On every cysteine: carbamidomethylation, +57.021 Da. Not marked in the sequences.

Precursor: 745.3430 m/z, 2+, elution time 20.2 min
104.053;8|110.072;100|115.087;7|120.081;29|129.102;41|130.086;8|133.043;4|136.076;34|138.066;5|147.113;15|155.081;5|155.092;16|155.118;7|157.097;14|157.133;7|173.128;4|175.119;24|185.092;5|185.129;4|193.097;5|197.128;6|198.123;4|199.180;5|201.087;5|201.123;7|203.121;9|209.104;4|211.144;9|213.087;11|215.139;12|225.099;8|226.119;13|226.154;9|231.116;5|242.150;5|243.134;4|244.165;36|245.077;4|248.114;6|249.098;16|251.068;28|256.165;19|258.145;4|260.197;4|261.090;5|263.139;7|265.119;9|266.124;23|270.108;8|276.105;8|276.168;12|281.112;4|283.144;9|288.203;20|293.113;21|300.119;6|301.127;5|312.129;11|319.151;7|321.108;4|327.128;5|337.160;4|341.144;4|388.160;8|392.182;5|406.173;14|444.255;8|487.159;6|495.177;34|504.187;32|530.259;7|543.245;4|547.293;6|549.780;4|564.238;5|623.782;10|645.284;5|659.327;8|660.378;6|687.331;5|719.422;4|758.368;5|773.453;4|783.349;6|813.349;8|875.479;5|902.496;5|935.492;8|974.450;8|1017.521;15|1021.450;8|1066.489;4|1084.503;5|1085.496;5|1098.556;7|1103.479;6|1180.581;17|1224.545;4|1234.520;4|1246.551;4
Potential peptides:
#1 HQAFEAEISAHSY, 55%
#2 something else, 45%
Measured neutral mass: 1488.671 Da
Peak annotations:
406.173	y3+
564.238	y5+
1224.545	y11+
266.124	b2+
337.160	b3+
813.349	b7+
1084.503	b10+
388.160	y3-H2O+
248.114	b2-H2O+
249.098	b2-NH3+
319.151	b3-H2O+
1066.489	b10-H2O+
110.072	immonium H
120.081	immonium F
136.076	immonium Y

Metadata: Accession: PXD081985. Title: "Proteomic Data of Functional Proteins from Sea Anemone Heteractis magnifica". Tissue lysed in urea buffer with protease inhibitors, 10 kDa ultrafiltration, TCEP reduction, iodoacetamide alkylation, acetone precipitation, trypsin digestion, C18 desalting; Easy-nanoLC 1200 with Q Exactive Plus, positive mode, HCD data-dependent acquisition. Sample conditions: organism: Heteractis magnifica; material: tentacle tissue. The protease here was trypsin. The peptide ions were fragmented by HCD.